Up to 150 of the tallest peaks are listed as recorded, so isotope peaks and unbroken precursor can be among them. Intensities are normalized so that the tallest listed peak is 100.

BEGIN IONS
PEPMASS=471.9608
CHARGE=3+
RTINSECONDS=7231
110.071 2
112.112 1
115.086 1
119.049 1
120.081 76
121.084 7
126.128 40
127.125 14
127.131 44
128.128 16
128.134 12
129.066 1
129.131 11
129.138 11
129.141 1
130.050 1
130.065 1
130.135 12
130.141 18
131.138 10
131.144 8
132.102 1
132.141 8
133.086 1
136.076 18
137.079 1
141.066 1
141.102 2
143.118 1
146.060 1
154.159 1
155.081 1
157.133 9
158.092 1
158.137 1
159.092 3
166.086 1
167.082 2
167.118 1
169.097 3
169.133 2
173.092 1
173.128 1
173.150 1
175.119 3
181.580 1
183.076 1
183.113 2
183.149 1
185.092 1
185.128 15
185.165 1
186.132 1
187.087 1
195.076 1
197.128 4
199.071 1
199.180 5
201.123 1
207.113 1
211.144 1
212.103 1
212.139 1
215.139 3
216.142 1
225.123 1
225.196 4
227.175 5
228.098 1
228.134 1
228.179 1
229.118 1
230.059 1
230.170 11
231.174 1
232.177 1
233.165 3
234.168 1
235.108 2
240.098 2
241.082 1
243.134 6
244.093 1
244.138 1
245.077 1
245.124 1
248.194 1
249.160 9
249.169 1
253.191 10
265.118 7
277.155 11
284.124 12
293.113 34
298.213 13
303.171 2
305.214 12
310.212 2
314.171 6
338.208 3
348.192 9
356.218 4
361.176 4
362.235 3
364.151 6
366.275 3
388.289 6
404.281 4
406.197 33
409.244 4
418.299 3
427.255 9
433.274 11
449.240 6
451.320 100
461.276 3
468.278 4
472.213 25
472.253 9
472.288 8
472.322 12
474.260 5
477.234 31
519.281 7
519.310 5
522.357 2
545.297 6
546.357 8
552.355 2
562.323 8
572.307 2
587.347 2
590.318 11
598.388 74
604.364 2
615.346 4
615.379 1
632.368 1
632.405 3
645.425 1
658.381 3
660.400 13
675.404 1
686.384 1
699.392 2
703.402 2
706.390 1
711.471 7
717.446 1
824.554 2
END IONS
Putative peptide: IAIYELLFK(tmtpro)
Match confidence: 0.99
PTMs: a TMTpro tag on K9
Formula: C64[13C]7H113N11[15N]2O16
Precursor mass error: +0.1 ppm
Explained intensity: 72%
Bonds covered: 7 of 8
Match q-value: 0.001
Precursor neutral mass: 1412.861 Da
Order not fixed by the main ion series: I1-A2
Matched peaks:
120.08  imm F
121.08  imm F iso1
126.13  tag reporter
127.13  tag reporter
127.13  tag reporter
128.13  tag reporter
128.13  tag reporter
129.13  tag reporter
129.14  tag reporter
129.14  tag reporter
130.14  tag reporter
130.14  tag reporter
131.14  tag reporter
131.14  tag reporter
132.14  tag reporter
136.08  imm Y
137.08  imm Y iso1
157.13  a2
158.14  a2 iso1
167.12  b2-H2O
185.13  b2
186.13  b2 iso1
199.18  internal-LL-CO
215.14  internal-EL-CO
216.14  internal-EL-CO iso1
225.12  internal-EL-H2O
227.18  internal-LL
228.18  internal-LL iso1
243.13  internal-EL
244.14  internal-EL iso1
249.16  internal-IY-CO
265.12  internal-YE-CO
277.16  internal-IY
293.11  internal-YE
298.21  b3
305.21  tag ion
338.21  internal-ELL-H2O
348.19  internal-AIY
356.22  internal-ELL
406.20  internal-IYE
451.32  y1
461.28  b4
477.23  internal-AIYE
519.28  internal-IYEL
562.32  a5
572.31  b5-H2O
590.32  b5
598.39  y2
615.38  y7 2+
675.40  a6
703.40  b6
711.47  y3
824.55  y4

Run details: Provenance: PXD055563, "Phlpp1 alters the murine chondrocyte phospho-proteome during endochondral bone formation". Sampled organism(s): Mus musculus. The sample: material: chondrocytes; extract: total protein (unenriched); fraction: 07. Digestion was done with trypsin. The measurements were made on Orbitrap Fusion Lumos.